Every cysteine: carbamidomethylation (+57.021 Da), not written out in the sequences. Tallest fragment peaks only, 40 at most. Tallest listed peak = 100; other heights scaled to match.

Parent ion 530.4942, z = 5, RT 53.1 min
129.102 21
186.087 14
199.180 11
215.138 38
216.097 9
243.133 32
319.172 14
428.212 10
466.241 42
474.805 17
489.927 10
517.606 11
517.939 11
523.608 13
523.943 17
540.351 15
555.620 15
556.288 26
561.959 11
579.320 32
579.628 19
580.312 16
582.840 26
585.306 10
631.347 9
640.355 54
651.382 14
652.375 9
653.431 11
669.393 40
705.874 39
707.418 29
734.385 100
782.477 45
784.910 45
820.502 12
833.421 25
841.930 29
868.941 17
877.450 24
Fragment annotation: 186.087: int(NA), 215.138: a2, 216.097: int(NT), 243.133: b2, 319.172: y3, 428.212: b4, 466.241: y4, 474.805: y8^2+, 489.927: y13^3+, 523.608: y14^3+, 523.943: y14^3+ M+1, 579.320: y5, 582.840: y10^2+, 585.306: y16^3+, 631.347: y11-18^2+, 640.355: y11^2+, 651.382: b6-18, 669.393: b6, 705.874: y12^2+, 707.418: y6, 734.385: y13^2+, 782.477: b7, 784.910: y14^2+, 820.502: y7, 833.421: y15-17^2+, 841.930: y15^2+, 868.941: y16-17^2+, 877.450: y16^2+
Call: IENAKILIANTGMDTDKIKIFGSR, probability 99%
Formula: C116H198N32O36S | Monoisotopic mass: 2647.4367 Da | Precursor mass error: -0.8 ppm | Explained intensity: 81% | Bond coverage: 17 of 23 | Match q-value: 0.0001 | From protein: T-complex protein 1 subunit beta (CCT2, P78371) | Protein positions: 232-255 | Species: Homo sapiens | Neutral mass: 2647.435 Da | Order taken from the database: I1-E2, N3-A4, K5-I6, T15-D16, G22-R24

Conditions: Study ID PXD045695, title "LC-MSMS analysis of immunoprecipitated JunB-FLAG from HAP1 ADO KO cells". Source organism: Homo sapiens. Conditions of this sample: strain: HAP1; material: cells; genotype: ADO knockout, transfected with JUNB-FLAG plasmid; health: chronic myelogenous leukemia derived cell line; treatment: non-targeting control siRNA; dose: 25 nM siRNA; medium: IMDM; extract: JUNB-FLAG immunoprecipitation (Flag-Trap), Arg-C digest. Acquisition: HCD on Orbitrap Eclipse.